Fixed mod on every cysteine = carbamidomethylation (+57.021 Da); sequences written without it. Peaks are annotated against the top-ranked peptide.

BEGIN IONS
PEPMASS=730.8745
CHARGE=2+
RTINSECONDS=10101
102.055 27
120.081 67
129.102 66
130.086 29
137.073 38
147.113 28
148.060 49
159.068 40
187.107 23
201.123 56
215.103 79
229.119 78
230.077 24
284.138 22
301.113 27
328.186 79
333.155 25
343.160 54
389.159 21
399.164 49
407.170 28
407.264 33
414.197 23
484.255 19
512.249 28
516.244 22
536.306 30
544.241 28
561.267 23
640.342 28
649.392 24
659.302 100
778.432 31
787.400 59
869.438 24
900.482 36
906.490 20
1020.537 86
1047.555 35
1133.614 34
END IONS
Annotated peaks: 148.060 y1; 659.302 y5; 787.400 y6; 900.482 y7; 1047.555 y8; 229.119 b2; 343.160 b3; 414.197 b4; 561.267 b5; 544.241 b5-NH3; 201.123 a2; 301.113 internal DNA; 333.155 internal NAF; 399.164 internal PWD; 512.249 internal PWDL; 102.055 imm(E); 120.081 imm(F)
Possible peptides:
  LDNAFLKPWDLE 0.99
Modified residues: none; Formula: C69H101N15O20; Precursor mass error: -0.2 ppm; From protein: Phospholipase D (LOC112287898, A9S9E2); Protein positions: 722-733; Taxon: Physcomitrium patens; Termini: one end was not made by the enzyme; Order taken from the database: L1-D2, P8-L11

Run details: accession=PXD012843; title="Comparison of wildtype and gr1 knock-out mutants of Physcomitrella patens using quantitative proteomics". The origin of the sample is Physcomitrium patens. Recorded for this sample: material: protonema; treatment: low light; mixed genotypes: wild type background (plastid roGFP2 sensor line) and gr1 knockout. Proteins were subjected to digestion with trypsin. The instrument was Q Exactive, and the fragmentation method was HCD.